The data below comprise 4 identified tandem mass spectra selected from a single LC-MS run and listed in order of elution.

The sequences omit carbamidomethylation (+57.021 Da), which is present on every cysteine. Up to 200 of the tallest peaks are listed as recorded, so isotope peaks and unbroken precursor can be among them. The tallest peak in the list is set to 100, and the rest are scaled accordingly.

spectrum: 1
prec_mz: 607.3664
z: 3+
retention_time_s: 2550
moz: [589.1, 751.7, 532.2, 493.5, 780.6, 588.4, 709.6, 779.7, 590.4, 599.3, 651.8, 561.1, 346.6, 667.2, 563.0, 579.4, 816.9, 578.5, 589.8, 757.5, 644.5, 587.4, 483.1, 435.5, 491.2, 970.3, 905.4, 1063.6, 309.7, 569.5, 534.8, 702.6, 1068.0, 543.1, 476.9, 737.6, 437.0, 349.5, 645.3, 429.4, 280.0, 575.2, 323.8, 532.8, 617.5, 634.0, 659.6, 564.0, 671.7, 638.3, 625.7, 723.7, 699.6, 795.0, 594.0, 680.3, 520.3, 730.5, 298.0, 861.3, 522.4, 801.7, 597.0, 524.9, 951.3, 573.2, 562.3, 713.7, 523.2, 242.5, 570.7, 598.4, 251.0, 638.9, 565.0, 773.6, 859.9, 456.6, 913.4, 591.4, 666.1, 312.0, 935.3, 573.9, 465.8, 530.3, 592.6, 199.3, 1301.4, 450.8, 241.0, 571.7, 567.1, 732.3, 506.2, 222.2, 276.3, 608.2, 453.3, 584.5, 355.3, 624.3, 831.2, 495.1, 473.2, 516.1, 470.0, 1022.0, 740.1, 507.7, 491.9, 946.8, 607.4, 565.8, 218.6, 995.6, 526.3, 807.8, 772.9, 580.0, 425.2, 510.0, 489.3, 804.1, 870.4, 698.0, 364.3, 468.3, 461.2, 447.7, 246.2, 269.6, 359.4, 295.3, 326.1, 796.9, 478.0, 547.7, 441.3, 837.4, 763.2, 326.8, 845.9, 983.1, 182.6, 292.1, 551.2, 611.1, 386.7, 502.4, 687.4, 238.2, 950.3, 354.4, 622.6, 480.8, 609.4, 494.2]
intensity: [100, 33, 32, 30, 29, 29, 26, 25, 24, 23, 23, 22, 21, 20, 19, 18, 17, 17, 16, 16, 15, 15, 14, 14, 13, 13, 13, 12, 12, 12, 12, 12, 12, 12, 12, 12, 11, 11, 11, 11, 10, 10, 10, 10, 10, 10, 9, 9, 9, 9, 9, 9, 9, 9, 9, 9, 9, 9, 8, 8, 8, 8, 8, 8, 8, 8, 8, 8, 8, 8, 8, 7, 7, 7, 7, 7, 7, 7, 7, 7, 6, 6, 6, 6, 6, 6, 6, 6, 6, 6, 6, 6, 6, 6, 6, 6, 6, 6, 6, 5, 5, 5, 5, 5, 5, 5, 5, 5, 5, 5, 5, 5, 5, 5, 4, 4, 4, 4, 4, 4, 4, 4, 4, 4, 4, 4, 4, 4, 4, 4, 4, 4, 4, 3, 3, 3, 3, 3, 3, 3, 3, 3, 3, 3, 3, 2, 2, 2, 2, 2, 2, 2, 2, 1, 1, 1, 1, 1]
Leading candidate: ILKPNDVIGIIGGGQLGR, 0.99
Molecular formula: C81H142N24O23 | Organism: Trichococcus patagoniensis | Precursor neutral mass: 1819.077 Da | Stretches of unproven order: I1-K3, P4-V7, I8-I10, G14-L16, G17-R18
Peak labels:
- 589.1: b11++
- 532.2: y16+++ or b10++
- 780.6: b7+
- 757.5: y8+
- 644.5: y7+
- 587.4: y6+
- 1063.6: b10+
- 617.5: b12++
- 795.0: b16++
- 530.3: y5+
- 199.3: a2+
- 355.3: b3+

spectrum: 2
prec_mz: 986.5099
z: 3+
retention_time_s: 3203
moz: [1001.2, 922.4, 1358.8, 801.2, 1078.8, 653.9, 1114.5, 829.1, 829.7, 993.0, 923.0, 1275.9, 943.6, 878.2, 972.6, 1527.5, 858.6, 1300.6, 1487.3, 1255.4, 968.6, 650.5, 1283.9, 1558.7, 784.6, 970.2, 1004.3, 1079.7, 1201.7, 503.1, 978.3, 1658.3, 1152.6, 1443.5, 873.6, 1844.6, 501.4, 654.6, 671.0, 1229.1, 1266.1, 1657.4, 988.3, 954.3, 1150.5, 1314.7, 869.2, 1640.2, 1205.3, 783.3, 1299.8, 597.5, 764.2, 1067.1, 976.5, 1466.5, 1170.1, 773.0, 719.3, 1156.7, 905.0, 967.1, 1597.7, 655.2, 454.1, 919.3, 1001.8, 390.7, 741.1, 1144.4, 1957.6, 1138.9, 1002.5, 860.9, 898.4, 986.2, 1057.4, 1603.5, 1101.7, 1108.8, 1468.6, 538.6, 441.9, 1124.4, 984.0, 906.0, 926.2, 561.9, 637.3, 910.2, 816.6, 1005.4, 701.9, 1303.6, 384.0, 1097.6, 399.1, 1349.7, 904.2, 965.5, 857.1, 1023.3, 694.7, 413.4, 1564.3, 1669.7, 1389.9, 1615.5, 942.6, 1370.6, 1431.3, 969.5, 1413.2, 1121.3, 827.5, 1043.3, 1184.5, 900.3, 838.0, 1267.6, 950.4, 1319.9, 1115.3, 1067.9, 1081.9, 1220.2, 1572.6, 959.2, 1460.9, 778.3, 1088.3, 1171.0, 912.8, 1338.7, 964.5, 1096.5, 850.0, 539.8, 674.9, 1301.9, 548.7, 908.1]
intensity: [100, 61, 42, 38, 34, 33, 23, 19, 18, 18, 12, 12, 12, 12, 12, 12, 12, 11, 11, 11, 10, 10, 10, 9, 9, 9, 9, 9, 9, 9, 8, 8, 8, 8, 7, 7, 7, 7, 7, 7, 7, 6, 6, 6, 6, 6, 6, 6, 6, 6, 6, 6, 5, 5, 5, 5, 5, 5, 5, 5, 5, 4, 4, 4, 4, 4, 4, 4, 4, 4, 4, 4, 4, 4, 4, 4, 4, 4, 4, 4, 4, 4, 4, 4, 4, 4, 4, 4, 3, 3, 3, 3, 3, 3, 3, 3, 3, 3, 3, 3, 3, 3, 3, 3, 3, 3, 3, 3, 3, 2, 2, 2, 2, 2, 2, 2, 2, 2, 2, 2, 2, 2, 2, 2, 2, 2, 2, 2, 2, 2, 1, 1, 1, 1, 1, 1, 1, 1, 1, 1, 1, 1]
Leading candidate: VAAPDTVFPFGQAENIWLPNATDIENK, 0.90
Molecular formula: C135H201N33O42 | Organism: Trichococcus patagoniensis | Precursor neutral mass: 2956.508 Da | Stretches of unproven order: V1-A3, P4-D5, F10-E14, N15-I16, N20-D23, I24-K27
Peak labels:
- 1001.2: y9+
- 922.4: b17++
- 1358.8: y24++
- 801.2: b8+
- 1078.8: y19++
- 653.9: b7+
- 1114.5: y10+
- 829.7: b16++
- 1275.9: b24-H2O++ or b24-NH3++
- 1527.5: y13+
- 1300.6: y11+
- 970.2: b18-H2O++ or b18-NH3++
- 1201.7: y21++
- 503.1: y4+
- 1152.6: y20++
- 783.3: b8-H2O+
- 454.1: b5+
- 898.4: b9+
- 904.2: y8+

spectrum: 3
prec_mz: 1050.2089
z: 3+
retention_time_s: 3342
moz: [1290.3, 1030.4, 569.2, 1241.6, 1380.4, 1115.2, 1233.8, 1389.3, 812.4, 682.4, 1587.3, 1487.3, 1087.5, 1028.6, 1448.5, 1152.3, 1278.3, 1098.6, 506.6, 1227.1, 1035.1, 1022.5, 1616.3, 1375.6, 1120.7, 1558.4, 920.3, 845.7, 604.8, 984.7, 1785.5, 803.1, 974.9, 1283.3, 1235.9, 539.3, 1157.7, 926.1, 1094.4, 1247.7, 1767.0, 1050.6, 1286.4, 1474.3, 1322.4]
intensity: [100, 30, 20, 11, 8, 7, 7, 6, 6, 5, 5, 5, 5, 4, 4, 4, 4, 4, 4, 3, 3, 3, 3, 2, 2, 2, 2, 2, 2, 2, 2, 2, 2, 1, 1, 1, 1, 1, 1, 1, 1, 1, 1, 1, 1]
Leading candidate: ALEGDPAYEEKILELM(+15.99)AAVDEYIPTPVR, 0.90
Molecular formula: C141H222N32O47S | Organism: Trichococcus patagoniensis | Precursor neutral mass: 3147.605 Da | Stretches of unproven order: A1-V19, D20-E21, P24-R28
Peak labels:
- 1290.3: b23++
- 1030.4: b19++
- 569.2: y5+
- 1241.6: y11-H2O+
- 1380.4: b25-H2O++ or y24-H2O++
- 682.4: y6+
- 1028.6: y18-H2O++
- 845.7: y7+

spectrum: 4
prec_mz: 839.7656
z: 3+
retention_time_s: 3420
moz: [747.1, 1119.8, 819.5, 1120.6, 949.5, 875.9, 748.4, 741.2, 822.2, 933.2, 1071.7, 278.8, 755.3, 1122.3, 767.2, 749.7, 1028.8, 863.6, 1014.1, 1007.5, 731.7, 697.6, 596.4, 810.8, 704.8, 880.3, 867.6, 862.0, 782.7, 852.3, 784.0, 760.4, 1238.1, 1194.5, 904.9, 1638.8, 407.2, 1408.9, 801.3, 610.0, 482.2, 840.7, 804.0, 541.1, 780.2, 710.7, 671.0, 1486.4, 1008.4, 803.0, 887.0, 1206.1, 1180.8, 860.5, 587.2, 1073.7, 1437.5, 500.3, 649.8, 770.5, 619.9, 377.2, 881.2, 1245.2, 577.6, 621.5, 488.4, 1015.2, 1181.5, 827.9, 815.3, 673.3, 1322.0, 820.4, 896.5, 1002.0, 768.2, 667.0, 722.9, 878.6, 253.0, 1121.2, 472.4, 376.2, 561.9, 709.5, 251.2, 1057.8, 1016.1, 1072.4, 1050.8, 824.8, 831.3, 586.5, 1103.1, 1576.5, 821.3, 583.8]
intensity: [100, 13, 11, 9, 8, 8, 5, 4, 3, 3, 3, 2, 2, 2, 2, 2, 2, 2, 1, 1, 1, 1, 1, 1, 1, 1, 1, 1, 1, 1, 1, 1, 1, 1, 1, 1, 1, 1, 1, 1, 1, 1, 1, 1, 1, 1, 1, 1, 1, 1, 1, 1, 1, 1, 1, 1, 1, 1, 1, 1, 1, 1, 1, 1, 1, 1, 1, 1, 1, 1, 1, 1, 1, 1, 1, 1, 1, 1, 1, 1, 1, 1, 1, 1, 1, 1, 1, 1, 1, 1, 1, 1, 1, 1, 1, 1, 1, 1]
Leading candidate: DYPDEFIQTGISAIDHLNTLVR, 0.90
Molecular formula: C112H173N29O37 | Organism: Trichococcus patagoniensis | Precursor neutral mass: 2516.275 Da | Stretches of unproven order: D1-Y2, D4-F6, T9-R22
Peak labels:
- 747.1: y20+++
- 1119.8: y20++
- 819.5: y15++
- 875.9: y16++
- 741.2: y20-H2O+++
- 1071.7: y19++
- 278.8: b2+
- 755.3: y14++

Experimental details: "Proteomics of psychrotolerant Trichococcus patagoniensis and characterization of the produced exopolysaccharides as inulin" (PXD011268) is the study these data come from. The analysed material came from Trichococcus patagoniensis. The study examines cold adaptation in the psychrotolerant bacterium Trichococcus patagoniensis, which grows best at 30 °C but can grow below 0 °C and produces exopolysaccharide in the cold. Proteomes of cells grown at 0 °C and 30 °C were compared in quadruplicate cultures. Each sample was split into 4 gel slices, and the exopolysaccharide was characterised. Conditions of this sample: strain: DSM 18806T; material: cells; treatment: growth at 0 °C; extract: French press lysate, in-gel tryptic digest; fraction: gel slice c. Protein digestion was performed with trypsin. Precursors were fragmented using CID; instrument: LTQ Orbitrap. The fragment scans are low resolution (about ±0.5 m/z).